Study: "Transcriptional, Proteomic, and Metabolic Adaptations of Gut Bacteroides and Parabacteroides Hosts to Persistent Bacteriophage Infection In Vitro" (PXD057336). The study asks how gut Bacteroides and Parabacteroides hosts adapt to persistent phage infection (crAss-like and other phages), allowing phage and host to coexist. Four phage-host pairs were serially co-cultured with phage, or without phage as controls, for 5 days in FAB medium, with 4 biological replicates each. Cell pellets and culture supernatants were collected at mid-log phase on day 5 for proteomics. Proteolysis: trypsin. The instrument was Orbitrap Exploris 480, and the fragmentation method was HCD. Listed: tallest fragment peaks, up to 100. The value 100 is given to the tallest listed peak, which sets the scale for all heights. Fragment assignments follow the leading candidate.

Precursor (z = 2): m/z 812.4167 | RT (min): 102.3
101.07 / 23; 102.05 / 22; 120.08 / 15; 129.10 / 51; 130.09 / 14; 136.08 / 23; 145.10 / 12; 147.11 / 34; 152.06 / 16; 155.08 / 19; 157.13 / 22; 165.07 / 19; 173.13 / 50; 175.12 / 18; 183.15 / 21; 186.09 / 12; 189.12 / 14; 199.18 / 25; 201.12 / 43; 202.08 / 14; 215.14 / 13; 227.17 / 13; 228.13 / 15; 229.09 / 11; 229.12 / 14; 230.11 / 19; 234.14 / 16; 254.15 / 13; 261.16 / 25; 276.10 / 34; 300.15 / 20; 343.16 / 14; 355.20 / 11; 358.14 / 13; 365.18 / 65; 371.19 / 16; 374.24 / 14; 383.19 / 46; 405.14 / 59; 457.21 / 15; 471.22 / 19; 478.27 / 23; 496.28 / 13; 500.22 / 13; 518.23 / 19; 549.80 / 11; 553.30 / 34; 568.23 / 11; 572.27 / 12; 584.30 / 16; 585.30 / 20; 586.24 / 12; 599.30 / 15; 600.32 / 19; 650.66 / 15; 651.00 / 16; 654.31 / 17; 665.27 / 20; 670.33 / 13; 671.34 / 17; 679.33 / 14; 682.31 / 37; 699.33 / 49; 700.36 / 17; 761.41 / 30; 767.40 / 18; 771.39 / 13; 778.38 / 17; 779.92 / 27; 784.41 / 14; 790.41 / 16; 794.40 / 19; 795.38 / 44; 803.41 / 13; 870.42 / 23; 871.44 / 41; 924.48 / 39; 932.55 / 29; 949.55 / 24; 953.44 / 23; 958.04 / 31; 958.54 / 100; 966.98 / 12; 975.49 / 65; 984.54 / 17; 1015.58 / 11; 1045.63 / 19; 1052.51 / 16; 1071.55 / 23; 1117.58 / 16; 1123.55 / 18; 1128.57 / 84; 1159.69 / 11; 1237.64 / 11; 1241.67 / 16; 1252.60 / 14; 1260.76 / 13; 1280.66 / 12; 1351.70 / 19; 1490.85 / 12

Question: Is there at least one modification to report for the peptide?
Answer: Yes, namely cyclisation to pyroglutamate on the N-terminus.

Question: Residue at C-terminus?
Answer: K (lysine).

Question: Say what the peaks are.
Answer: 101.07 (immonium Q); 120.08 (immonium F); 129.10 (y1-H2O); 130.09 (y1-NH3); 136.08 (immonium Y); 147.11 (y1); 254.15 (a3); 261.16 (y2); 355.20 (a4); 365.18 (b4-H2O); 374.24 (y3); 383.19 (b4); 478.27 (b5-H2O); 496.28 (b5); 553.30 (b6); 700.36 (b7); 761.41 (y7); 803.41 (p-H2O++); 924.48 (y8); 1071.55 (y9); 1128.57 (y10); 1241.67 (y11)

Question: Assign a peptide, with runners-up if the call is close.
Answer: {"[Gln->pyro-Glu]-QVATLGFYSNSVINK": "fairly high, 90%"}

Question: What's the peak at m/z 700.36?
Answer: It is b7 at m/z 700.36: the first 7 residues (QVATLGF), charge 1+.